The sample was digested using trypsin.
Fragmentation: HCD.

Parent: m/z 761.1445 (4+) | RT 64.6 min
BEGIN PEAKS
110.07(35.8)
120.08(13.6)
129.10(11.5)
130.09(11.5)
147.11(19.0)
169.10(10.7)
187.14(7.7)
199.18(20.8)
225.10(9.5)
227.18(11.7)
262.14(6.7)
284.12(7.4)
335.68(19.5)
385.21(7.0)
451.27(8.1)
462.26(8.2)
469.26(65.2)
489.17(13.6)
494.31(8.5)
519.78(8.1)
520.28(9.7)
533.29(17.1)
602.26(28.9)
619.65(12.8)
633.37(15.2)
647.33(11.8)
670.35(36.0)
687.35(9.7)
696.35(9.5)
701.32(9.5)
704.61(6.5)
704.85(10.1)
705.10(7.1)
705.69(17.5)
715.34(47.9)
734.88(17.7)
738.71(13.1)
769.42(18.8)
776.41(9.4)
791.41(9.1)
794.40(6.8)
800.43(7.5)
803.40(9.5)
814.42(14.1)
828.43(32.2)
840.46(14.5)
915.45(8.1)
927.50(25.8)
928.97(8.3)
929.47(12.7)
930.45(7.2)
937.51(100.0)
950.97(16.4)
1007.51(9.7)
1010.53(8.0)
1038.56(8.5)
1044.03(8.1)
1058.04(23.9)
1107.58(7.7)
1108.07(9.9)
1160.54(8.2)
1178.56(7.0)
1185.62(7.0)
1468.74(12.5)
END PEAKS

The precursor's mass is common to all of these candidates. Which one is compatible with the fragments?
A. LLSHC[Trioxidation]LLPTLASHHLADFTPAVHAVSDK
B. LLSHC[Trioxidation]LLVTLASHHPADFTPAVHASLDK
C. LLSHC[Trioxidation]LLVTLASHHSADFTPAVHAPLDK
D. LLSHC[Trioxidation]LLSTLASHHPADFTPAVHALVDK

B - LLSHC[Trioxidation]LLVTLASHHPADFTPAVHASLDK. b and y ions that find a matching peak: 11 for A, 33 for B, 19 for C and 11 for D.

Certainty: 0.90
Assigned peaks: imm H at 110.07 | imm F at 120.08 | y1-H2O at 129.10 | y1-NH3 at 130.09 | y1 at 147.11 | int(PA) at 169.10 | a2 at 199.18 | int(SH) at 225.10 | b2 at 227.18 | y2 at 262.14 | int(PAD) at 284.12 | y6^2+ at 335.68 | y7^2+ at 385.21 | b4 at 451.27 | y4 at 462.26 | y9^2+ at 469.26 | int(LSHC[Trioxidation]) at 489.17 | y10^2+ at 519.78 | y10^2+ isotope at 520.28 | y5 at 533.29 | b5 at 602.26 | b17^3+ at 619.65 | y6 at 670.35 | a6 at 687.35 | y26^4+ at 704.61 | y26^4+ isotope at 704.85 | y26^4+ 2nd isotope at 705.10 | y20^3+ at 705.69 | b6 at 715.34 | y14^2+ at 734.88 | y21^3+ at 738.71 | y7 at 769.42 | y22^3+ at 776.41 | b22^3+ at 791.41 | y15-H2O^2+ at 794.40 | a7 at 800.43 | y15^2+ at 803.40 | b7 at 828.43 | y8 at 840.46 | y17^2+ at 915.45 | b8 at 927.50 | b17^2+ at 928.97 | b17^2+ isotope at 929.47 | y9 at 937.51 | y18^2+ at 950.97 | y19^2+ at 1007.51 | b9-H2O at 1010.53 | y10 at 1038.56 | b19-H2O^2+ at 1044.03 | y20^2+ at 1058.04 | y11 at 1185.62 | y14 at 1468.74